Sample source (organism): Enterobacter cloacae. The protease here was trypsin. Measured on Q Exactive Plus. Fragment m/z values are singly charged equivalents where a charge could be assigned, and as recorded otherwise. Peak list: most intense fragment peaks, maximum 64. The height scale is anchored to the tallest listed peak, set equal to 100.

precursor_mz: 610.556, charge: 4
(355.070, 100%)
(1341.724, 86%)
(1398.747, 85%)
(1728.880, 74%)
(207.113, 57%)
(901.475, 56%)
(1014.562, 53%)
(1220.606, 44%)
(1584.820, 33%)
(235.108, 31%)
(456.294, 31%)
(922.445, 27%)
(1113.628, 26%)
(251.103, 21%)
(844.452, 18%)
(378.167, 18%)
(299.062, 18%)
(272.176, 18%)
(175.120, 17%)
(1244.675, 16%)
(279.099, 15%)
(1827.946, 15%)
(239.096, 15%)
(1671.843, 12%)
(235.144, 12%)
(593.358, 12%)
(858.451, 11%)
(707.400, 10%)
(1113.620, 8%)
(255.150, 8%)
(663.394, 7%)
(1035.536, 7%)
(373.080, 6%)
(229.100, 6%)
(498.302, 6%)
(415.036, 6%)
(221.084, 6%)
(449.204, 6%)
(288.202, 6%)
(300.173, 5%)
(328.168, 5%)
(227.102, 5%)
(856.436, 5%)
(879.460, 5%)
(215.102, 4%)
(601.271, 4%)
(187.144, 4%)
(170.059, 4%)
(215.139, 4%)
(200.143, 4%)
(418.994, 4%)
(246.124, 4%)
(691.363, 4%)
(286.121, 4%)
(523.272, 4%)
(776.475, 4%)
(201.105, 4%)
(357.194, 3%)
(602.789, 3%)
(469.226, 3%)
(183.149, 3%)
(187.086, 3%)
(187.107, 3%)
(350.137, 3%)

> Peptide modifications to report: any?
Nope.

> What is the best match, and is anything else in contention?
1. AYVDYVGSWGPMVLGHNHPAIR (almost certain, 99%)

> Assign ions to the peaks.
175.120 y1 | 187.107 VD-28 internal | 201.105 PM-28 internal | 207.113 a2 | 215.102 VD internal | 229.100 PM internal | 235.108 b2 | 251.103 DY-28 internal | 279.099 DY internal | 286.121 GPM internal | 288.202 y2 | 328.168 PMV internal | 378.167 YVD internal | 449.204 b4 | 456.294 y4 | 593.358 y5 | 691.363 y13-17^2 | 707.400 y6 | 844.452 y7 | 856.436 y16-17^2 | 901.475 y8 | 1014.562 y9 | 1113.628 y10 | 1244.675 y11 | 1341.724 y12 | 1398.747 y13 | 1584.820 y14 | 1671.843 y15 | 1728.880 y16 | 1827.946 y17